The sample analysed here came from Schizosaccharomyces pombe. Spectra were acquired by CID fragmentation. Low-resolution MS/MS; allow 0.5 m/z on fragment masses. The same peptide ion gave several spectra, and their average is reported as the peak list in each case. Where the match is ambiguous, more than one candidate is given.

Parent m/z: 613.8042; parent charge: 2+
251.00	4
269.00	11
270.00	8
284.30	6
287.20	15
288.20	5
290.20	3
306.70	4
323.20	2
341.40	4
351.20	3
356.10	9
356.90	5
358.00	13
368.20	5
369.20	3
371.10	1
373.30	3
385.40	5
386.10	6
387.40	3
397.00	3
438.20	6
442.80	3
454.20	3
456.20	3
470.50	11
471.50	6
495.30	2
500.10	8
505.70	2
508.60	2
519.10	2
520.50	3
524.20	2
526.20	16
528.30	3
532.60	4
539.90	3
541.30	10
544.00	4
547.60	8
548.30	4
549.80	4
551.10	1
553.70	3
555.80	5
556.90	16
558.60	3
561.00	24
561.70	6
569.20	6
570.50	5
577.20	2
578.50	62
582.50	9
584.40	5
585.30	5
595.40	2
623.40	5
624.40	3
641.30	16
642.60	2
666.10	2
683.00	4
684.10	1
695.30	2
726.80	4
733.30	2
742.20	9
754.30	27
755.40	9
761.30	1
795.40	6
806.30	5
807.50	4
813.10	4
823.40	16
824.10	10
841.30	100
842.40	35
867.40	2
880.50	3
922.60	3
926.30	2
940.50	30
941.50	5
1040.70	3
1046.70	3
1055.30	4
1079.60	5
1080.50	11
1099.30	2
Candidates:
1. NGDVSLDELHK (prob. 99%)
Mods: none | Monoisotopic mass: 1225.5939 Da | Bonds covered: 8 of 10 | Protein: Glutamate synthase [NADH] (glt1, Q9C102) | Position in protein: 1831-1841 | Order not shown by the fragments: G2-D3, E8-L9
Peak assignments:
y2	284.30
y4	526.20
y5	641.30
y6	754.30
y7	841.30
y8	940.50
y10++	556.90
b3	287.20
b4	386.10
b10	1080.50
y7-H2O	823.40
b3-H2O	269.00
b4-H2O	368.20
b5-NH3	456.20
b6-NH3	569.20
b9-NH3	926.30
a4	358.00
y6 iso1	755.40
y7 iso1	842.40
y8 iso1	941.50